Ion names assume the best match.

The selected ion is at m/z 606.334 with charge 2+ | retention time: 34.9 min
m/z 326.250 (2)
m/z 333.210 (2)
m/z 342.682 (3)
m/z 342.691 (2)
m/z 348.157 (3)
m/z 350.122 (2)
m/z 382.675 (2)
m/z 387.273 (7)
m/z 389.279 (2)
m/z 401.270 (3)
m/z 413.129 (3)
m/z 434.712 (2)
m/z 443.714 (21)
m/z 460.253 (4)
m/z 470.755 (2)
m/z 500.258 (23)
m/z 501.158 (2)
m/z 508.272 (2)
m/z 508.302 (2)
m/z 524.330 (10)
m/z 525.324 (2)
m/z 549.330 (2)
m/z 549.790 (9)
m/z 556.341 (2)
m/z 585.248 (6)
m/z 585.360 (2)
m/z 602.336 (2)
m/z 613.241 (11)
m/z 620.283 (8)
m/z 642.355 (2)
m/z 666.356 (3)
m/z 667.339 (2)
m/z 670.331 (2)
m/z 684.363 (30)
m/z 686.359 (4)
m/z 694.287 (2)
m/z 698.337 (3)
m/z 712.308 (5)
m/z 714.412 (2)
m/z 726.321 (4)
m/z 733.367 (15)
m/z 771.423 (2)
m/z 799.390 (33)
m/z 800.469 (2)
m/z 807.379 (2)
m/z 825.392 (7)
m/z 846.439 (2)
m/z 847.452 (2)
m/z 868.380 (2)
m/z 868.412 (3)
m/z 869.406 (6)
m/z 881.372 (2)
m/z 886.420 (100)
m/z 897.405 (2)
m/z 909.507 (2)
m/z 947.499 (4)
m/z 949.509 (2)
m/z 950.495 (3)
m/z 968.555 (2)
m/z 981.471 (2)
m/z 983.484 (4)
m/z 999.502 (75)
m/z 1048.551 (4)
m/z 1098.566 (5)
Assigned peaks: 342.68 [y5^2] | 387.27 [y3] | 434.71 [y7-H2O^2] | 443.71 [y7^2] | 500.26 [y8^2] | 524.33 [y4] | 549.79 [y9^2] | 667.34 [y5-NH3] | 670.33 [b6-H2O] | 684.36 [y5] | 799.39 [y6] | 807.38 [b7-H2O] | 825.39 [b7] | 868.41 [y7-H2O] | 869.41 [y7-NH3] | 886.42 [y7] | 999.50 [y8] | 1098.57 [y9]
Peptide: LVISDC(cam)HLVR (prob. 0.90); IVISDC(cam)HLVR (prob. 0.10)
Chemical formula: C52H90N16O15S
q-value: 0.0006
Neutral mass: 1210.653 Da
Order not shown by the fragments: L8-R10

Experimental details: Taxon: Adineta vaga. Proteins were cut into peptides with trypsin. MS used: timsTOF Pro.